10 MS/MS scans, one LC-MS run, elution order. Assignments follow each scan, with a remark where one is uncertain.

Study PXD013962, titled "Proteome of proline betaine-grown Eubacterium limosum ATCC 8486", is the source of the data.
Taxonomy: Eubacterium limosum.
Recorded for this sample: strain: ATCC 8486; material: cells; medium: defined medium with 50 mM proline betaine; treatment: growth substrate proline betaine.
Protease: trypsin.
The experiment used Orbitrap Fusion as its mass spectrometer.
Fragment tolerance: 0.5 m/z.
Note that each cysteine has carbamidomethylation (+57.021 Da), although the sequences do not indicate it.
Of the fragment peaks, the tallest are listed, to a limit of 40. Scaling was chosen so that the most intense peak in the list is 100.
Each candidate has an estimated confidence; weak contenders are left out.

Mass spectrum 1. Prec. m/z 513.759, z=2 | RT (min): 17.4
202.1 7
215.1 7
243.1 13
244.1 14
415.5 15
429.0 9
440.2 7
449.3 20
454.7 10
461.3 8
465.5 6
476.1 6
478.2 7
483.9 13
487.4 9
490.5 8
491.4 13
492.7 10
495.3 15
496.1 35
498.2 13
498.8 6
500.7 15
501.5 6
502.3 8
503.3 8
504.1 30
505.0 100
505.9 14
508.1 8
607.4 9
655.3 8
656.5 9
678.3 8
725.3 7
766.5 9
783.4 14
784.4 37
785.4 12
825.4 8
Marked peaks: 244.1: y2 +PK; 655.3: y6; 784.4: y7 +E; 243.1: b2 +IE; 783.4: b7; 215.1: a2; 505.0: prec-H2O²⁺; 785.4: y7 M+1
Proposed peptides:
#1 IEENPAEPK	fairly high, 90%
Cleavages seen: 3 of 8; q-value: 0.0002; Protein match: Stage 0 sporulation protein A homolog (B2M23_14990, A0AAC9W3Y2); Protein positions: 207-215; Protein's organism: Eubacterium limosum

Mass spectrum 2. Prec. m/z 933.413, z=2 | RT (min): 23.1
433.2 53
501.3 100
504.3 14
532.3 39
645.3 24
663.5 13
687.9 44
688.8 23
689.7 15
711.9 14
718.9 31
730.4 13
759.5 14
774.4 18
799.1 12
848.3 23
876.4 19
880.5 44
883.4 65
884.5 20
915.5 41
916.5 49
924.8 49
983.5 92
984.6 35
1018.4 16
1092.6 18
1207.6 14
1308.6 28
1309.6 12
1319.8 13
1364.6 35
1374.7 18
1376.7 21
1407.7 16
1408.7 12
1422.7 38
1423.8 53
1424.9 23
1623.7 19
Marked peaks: 848.3: y6; 1092.6: y8 +ED; 1207.6: y9 +D; 1308.6: y10 +T; 1407.7: y11 +V; 1623.7: y13 +SE; 876.4: y14²⁺ +K; 774.4: b7; 1018.4: b9 +ED; 924.8: prec-H2O²⁺; 1309.6: y10 M+1; 1408.7: y11 M+1
Proposed peptides:
#1 NKSEVTDEDYNNFYK	high, 99%
Cleavages seen: 7 of 14; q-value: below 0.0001; Protein match: Chaperone protein HtpG (htpG, A0AAC9W1V7); Protein positions: 251-265; Protein's organism: Eubacterium limosum

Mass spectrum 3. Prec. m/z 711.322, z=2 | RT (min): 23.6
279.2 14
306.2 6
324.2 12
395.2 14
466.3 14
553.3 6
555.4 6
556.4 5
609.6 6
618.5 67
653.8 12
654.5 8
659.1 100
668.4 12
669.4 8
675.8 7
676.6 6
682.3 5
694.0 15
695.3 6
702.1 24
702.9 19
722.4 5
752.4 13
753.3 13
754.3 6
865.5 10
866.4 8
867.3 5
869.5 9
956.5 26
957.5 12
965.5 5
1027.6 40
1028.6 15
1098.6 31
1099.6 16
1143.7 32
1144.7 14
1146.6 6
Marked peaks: 722.4: y6; 869.5: y7 +F; 956.5: y8 +S; 1027.6: y9 +A; 1098.6: y10 +A; 618.5: y11²⁺ +H; 653.8: y12²⁺ +A; 324.2: b3 +DAH; 395.2: b4 +A; 466.3: b5 +A; 553.3: b6 +S; 1146.6: b11; 609.6: y11-H2O²⁺; 306.2: b3-H2O; 682.3: b7-H2O; 957.5: y8 M+1; 1028.6: y9 M+1; 1099.6: y10 M+1
Proposed peptides:
#1 DAHAASFSEMVEK	high, 99%
Cleavages seen: 8 of 12; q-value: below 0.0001

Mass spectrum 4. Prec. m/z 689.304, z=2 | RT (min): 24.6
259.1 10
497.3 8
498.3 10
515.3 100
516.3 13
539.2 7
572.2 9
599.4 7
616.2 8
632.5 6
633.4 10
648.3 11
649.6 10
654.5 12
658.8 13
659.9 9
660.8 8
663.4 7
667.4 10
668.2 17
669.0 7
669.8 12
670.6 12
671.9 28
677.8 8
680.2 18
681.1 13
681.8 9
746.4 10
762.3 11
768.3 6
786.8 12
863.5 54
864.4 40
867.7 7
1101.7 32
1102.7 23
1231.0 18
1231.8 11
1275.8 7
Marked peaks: 633.4: y5; 762.3: y6 +E; 863.5: y7 +T; 515.3: b5; 1101.7: b10; 259.1: y2-H2O; 497.3: b5-H2O; 498.3: b5-NH3; 599.4: b6-NH3; 680.2: prec-H2O²⁺; 516.3: b5 M+1; 1102.7: b10 M+1
Proposed peptides:
#1 NTEAVTEENIEE	fairly high, 90%
Cleavages seen: 4 of 11; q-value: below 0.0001

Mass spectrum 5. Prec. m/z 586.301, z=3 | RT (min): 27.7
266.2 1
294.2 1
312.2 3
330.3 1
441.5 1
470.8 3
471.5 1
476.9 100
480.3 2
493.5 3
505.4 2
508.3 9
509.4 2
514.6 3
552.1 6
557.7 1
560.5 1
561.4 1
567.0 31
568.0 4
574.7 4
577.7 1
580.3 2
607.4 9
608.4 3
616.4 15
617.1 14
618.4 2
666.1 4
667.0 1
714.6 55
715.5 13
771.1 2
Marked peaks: 618.4: y5; 493.5: y8²⁺ +HTE; 567.0: y9²⁺ +F; 616.4: y10²⁺ +V; 666.1: y11²⁺ +V; 714.6: y12²⁺ +P; 476.9: y12³⁺; 771.1: y13²⁺ +I; 312.2: b3-H2O; 508.3: b5-H2O; 607.4: b6-H2O or y10-H2O²⁺; 509.4: b5-H2O M+1
Proposed peptides:
#1 ESIPVVFHTELSNER	high, 99%
Cleavages seen: 7 of 14; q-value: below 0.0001

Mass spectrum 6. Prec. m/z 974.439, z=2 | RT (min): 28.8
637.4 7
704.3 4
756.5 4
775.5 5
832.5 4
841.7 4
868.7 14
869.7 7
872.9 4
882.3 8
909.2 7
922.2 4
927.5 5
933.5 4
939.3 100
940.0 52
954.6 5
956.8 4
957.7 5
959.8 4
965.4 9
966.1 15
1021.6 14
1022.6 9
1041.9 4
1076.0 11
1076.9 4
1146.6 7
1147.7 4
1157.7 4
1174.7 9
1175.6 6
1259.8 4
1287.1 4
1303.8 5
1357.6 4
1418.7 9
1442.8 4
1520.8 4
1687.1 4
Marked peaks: 637.4: y5; 1021.6: y9; 1174.7: y10 +H(+15.99); 1303.8: y11 +E; 1418.7: y12 +D; 868.7: y15²⁺ +SET; 927.5: b8; 1442.8: b13; 1157.7: y10-NH3; 756.5: b7-H2O; 965.4: prec-H2O²⁺; 1022.6: y9 M+1; 1175.6: y10 M+1
Proposed peptides:
#1 VLSETDEH(+15.99)PSAEMLMDK	fairly high, 95%
Cleavages seen: 7 of 16

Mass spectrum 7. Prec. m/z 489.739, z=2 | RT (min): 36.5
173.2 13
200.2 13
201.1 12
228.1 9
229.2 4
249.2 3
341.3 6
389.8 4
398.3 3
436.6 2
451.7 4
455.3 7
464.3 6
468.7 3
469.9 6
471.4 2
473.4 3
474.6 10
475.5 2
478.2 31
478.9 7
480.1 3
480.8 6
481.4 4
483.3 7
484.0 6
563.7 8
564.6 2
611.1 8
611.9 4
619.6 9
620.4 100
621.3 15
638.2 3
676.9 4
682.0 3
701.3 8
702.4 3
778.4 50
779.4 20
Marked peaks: 341.3: y3 +PPK; 398.3: y4 +G; 778.4: y7 +GCY; 389.8: y7²⁺; 638.2: b6; 620.4: b6-H2O; 173.2: a2; 480.8: prec-H2O²⁺; 621.3: b6-H2O M+1; 779.4: y7 M+1
Proposed peptides:
#1 TVGCYGPPK	fairly high, 90%
Cleavages seen: 3 of 8; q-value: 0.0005

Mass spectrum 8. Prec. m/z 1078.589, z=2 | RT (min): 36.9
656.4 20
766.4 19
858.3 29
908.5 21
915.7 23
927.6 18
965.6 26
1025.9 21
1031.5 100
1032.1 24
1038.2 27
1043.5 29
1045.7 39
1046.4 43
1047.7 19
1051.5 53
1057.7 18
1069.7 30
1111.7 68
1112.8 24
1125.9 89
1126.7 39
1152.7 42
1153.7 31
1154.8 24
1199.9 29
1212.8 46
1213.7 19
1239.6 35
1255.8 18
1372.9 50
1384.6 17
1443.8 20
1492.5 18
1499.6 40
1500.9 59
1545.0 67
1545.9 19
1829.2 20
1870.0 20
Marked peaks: 915.7: y8; 1111.7: y10 +PV; 1212.8: y11 +T; 1372.9: y12 +C; 1443.8: y13 +A; 1545.0: y14 +T; 858.3: y16²⁺ +GI; 1045.7: b10; 927.6: b9-NH3; 1069.7: prec-H2O²⁺; 1112.8: y10 M+1; 1213.7: y11 M+1; 1545.9: y14 M+1
Proposed peptides:
#1 NITIGITACTPVDQITGLIR	fairly high, 90%
Cleavages seen: 7 of 19; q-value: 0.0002

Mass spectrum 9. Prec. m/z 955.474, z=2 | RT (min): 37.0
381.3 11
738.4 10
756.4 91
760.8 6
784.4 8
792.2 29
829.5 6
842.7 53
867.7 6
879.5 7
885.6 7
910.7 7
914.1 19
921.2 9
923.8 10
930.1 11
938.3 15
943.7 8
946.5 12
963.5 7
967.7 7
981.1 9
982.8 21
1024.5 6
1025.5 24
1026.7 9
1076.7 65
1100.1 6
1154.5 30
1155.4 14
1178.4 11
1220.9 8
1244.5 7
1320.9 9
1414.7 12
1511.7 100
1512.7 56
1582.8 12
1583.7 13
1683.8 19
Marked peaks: 1025.5: y9; 1154.5: y10 +E; 1414.7: y12 +FL; 1511.7: y13 +P; 1582.8: y14 +A; 792.2: y14²⁺; 1683.8: y15 +T; 842.7: y15²⁺; 885.6: b8; 381.3: b4-H2O; 738.4: b7-H2O; 867.7: b8-H2O; 756.4: b7 or y13²⁺; 946.5: prec-H2O²⁺; 1155.4: y10 M+1; 1512.7: y13 M+1; 1583.7: y14 M+1
Proposed peptides:
#1 LITAPFLEDFEDETAAK	fairly high, 90%
Cleavages seen: 6 of 16; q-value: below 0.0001

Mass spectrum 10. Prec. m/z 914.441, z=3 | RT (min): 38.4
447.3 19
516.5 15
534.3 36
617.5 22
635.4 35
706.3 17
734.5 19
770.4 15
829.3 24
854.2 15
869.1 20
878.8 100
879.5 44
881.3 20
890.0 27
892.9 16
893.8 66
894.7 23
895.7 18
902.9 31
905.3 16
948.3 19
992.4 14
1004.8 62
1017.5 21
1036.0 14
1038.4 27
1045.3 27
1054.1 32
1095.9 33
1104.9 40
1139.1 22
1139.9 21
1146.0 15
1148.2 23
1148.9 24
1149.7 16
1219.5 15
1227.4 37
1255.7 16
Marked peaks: 447.3: y5; 534.3: y6 +S; 635.4: y7 +T; 734.5: y8 +V; 706.3: b6; 770.4: b14²⁺; 1004.8: b18²⁺; 1054.1: b19²⁺ +V; 1104.9: b20²⁺ +T; 1148.2: b21²⁺ +S; 1227.4: b23²⁺ +GT; 1255.7: b24²⁺ +G; 1045.3: b19-H2O²⁺; 1139.1: b21-H2O²⁺
Proposed peptides:
#1 KVM(+15.99)SEDTASSMWGILQQVVTSGTGGR	medium, 75%
#2 KVMSEDTASSM(+15.99)WGILQQVVTSGTGGR	very low, 15%
The doubt is over which residue is modified.